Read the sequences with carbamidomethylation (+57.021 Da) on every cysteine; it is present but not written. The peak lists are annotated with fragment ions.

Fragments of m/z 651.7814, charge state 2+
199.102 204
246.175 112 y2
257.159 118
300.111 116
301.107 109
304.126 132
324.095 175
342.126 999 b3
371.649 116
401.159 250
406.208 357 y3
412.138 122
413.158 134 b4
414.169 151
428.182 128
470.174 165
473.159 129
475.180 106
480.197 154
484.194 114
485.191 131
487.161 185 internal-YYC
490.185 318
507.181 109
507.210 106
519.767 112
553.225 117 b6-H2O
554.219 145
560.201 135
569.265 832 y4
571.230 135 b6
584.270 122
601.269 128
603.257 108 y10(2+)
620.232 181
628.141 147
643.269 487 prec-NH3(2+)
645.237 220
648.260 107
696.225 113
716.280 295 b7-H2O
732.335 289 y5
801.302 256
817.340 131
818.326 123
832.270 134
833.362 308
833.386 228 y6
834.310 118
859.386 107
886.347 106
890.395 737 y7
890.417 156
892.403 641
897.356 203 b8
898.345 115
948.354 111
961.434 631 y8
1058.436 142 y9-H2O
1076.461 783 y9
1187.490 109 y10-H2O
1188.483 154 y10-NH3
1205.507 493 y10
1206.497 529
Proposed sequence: PEDAGTYYCVK [high]
Molecular formula: C57H83N13O20S; Theoretical neutral mass: 1301.5598 Da; Precursor error: -8.9 ppm; Cleavages seen: 9 of 10; Neutral mass: 1301.548 Da; Cleavage: one end was not made by the enzyme

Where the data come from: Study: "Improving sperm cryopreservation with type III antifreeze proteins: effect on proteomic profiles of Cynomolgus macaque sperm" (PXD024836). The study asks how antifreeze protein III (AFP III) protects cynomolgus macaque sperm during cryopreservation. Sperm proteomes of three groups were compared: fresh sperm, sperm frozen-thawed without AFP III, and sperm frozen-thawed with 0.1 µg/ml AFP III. Sample details: organism: Macaca fascicularis; material: sperm. The protease here was trypsin. Data were collected on timsTOF Pro.